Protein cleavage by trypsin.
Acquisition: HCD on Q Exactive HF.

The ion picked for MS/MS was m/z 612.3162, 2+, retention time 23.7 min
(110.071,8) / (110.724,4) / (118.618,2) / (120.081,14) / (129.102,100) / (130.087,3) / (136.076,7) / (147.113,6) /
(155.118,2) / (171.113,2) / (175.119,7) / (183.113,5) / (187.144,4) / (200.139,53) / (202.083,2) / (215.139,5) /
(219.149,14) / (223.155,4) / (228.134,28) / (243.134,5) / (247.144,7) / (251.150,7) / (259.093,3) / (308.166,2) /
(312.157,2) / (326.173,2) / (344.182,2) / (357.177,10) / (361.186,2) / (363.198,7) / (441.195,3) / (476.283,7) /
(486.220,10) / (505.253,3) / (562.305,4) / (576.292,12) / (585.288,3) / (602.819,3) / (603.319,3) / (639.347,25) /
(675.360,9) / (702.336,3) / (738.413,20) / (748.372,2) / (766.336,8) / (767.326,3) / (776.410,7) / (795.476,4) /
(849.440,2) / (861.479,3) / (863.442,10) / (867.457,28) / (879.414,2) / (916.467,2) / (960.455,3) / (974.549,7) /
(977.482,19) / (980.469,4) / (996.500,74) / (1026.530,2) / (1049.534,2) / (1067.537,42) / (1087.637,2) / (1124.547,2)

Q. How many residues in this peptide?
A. Number of residues: 11.

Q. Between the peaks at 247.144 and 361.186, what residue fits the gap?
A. It works out to 114.042, which fits asparagine (N) (residue mass 114.043).

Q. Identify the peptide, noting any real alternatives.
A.
#1 VFNSTVAQAMR, probability 99%

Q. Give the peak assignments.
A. y1 +R = 175.119 | y4 +QAM = 505.253 | y5 +A = 576.292 | y6 +V = 675.360 | y7 +T = 776.410 | y8 +S = 863.442 | y9 +N = 977.482 | y10 +F = 1124.547 | b2 +VF = 247.144 | b3 +N = 361.186 | y9-NH3 = 960.455 | a2 = 219.149 | F immonium = 120.081

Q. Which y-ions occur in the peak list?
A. y1, y4, y5, y6, y7, y8, y9 and y10.

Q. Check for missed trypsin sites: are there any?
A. None were missed.

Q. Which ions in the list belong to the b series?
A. b2 and b3.

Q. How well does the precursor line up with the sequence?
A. +4.1 ppm, based on a calculated m/z of 612.3137.